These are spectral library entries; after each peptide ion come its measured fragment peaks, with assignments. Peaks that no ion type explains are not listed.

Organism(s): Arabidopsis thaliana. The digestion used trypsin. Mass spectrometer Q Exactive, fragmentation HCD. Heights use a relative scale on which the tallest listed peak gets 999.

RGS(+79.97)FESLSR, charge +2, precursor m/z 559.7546
175.119 / 32 y1
214.130 / 16 b2
245.125 / 15 y2-17
283.151 / 24 b3-98
462.268 / 21 y4
510.765 / 999 precursor-98^2
550.748 / 28 precursor-18^2
551.244 / 30 precursor-17^2
738.378 / 34 y6
807.397 / 13 y7-98
864.420 / 18 y8-98
ID confidence: almost certain